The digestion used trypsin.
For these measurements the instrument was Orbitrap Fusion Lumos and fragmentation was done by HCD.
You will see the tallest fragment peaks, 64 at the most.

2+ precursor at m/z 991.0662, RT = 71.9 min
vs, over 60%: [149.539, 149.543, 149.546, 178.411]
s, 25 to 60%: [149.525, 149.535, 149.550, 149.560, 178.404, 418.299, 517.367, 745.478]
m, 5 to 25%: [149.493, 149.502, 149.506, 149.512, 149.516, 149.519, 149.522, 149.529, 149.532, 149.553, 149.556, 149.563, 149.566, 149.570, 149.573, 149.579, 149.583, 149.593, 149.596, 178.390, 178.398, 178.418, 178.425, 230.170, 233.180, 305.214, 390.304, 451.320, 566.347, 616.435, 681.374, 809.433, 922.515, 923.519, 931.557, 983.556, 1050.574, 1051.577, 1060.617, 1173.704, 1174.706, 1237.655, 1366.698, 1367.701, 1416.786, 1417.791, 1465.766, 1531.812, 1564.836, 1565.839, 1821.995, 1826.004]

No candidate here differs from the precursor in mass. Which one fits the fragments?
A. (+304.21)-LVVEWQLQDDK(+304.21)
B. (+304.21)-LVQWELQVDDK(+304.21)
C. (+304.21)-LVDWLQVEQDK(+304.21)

Choice A, (+304.21)-LVVEWQLQDDK(+304.21). How many b and y ions match? 11 for A, 5 for B and 7 for C.

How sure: 99%
Annotation: whole tag 305.214 | a1 390.304 | b1 418.299 | y1 451.320 | b2 517.367 | y2 566.347 | b3 616.435 | y3 681.374 | b4 745.478 | y4 809.433 | y5 922.515 | b5 931.557 | y6 1050.574